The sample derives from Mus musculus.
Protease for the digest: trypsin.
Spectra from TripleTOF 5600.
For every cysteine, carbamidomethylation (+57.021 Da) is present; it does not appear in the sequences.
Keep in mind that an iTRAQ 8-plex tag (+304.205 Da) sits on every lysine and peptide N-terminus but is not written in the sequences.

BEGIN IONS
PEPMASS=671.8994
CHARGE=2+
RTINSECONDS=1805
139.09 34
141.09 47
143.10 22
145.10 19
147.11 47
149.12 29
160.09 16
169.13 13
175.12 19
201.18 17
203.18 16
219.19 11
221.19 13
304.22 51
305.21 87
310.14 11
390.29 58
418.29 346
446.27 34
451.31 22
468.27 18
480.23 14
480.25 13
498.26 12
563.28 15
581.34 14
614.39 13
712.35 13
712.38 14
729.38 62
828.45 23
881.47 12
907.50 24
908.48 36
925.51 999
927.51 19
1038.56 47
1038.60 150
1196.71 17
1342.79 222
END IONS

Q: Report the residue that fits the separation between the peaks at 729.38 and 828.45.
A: With a residue mass of 99.07, valine (V) matches the gap of 99.07.

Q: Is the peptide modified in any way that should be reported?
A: The answer is no.

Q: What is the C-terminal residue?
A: It is arginine (R).

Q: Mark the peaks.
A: 175.12 y1 +R, 446.27 y4 +TLG, 729.38 y7 +GPE, 828.45 y8 +V, 925.51 y9 +P, 418.29 b1 +I, 712.35 y7-NH3, 907.50 y9-H2O, 908.48 y9-NH3, 390.29 a1, 1342.79 precursor, 498.26 int PETLG, 305.21 intact tag

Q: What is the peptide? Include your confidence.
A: IPVGPETLGR
Probability correct: 99%
Runners-up: none close